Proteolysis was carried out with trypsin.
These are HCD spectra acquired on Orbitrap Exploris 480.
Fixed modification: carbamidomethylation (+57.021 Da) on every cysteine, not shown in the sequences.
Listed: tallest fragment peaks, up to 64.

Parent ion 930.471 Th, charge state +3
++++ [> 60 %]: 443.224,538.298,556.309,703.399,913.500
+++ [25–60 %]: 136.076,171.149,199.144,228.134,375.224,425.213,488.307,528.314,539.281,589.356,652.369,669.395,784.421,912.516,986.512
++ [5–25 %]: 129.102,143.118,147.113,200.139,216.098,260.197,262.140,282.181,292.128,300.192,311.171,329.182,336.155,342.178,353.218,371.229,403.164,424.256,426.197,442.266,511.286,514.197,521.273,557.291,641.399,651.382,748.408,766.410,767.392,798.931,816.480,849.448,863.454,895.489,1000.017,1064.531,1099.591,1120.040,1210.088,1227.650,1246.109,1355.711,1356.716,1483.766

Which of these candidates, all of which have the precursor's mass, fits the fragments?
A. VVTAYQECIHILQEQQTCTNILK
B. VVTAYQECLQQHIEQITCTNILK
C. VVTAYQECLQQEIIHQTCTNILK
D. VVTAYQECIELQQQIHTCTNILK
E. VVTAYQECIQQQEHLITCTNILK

D. b and y ion matches: 11 for A, 11 for B, 12 for C, 17 for D and 11 for E.

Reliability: confident
Fragment annotation: 129.10: y1-H2O | 136.08: imm Y | 147.11: y1 | 171.15: a2 | 199.14: b2 | 260.20: y2 | 282.18: b3-H2O | 300.19: b3 | 311.17: internal TNI-H2O | 329.18: internal TNI | 336.16: internal TAY | 353.22: b4-H2O | 371.23: b4 | 403.16: internal ECI | 442.27: internal TNIL | 748.41: y6 | 798.93: y13 2+ | 849.45: y7 | 863.45: y14 2+ | 986.51: y8 | 1000.02: y16 2+ | 1064.53: y17 2+ | 1099.59: y9 | 1120.04: y18-NH3 2+ | 1210.09: y19 2+ | 1227.65: y10 | 1355.71: y11 | 1356.72: y11 isotope | 1483.77: y12